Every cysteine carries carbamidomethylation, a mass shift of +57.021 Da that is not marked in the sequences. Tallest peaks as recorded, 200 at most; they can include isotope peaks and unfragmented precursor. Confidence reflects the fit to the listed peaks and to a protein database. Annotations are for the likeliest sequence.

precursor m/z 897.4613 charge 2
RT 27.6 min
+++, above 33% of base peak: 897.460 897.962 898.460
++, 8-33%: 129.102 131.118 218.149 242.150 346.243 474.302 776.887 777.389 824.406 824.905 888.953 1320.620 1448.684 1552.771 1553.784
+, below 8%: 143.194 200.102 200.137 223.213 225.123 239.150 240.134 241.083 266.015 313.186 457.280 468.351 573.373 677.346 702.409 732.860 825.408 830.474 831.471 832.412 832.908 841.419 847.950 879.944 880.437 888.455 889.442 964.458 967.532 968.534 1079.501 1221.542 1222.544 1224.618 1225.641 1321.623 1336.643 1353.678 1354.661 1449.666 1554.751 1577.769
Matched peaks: 218.149 y2, 346.243 y3, 474.302 y4, 573.373 y5, 702.409 y6, 830.474 y7, 967.532 y8, 1224.618 y10, 1353.678 y11, 677.346 y11 2+, 1552.771 y13, 776.887 y13 2+, 242.150 b2, 313.186 b3, 964.458 b8, 1221.542 b10, 1320.620 b11, 1448.684 b12, 824.406 b14 2+, 129.102 y1-H2O, 200.137 y2-H2O, 457.280 y4-NH3, 1336.643 y11-NH3, 732.860 y12-NH3 2+, 832.412 y14-NH3 2+, 225.123 b2-NH3, 888.455 parent-H2O 2+, 888.953 parent-NH3 2+, 897.460 parent 2+, 200.102 int. QA, 777.389 y13 2+ isotope, 824.905 b14 2+ isotope, 825.408 b14 2+ 2nd isotope, 831.471 y7 isotope, 832.908 y14-NH3 2+ isotope, 897.962 parent 2+ isotope, 898.460 parent 2+ 2nd isotope, 968.534 y8 isotope, 1222.544 b10 isotope, 1321.623 b11 isotope, 1553.784 y13 isotope
Suggested sequence: LQAQEEQHQEVQKAK
Chance of being right: 99%
PTMs: none
Formula: C75H124N24O27
Theoretical neutral mass: 1792.9068 Da
Cleavages seen: 12 of 14
From protein: Sperm-associated antigen 5 (SPAG5, Q96R06)
Position in protein: 1009-1023
Organism: Homo sapiens
Order not fixed by the main ion series: L1-Q2, E6-Q7

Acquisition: Organisms in this study: Homo sapiens and Mus musculus. Protease for the digest: trypsin. Note that the instrument was Q Exactive.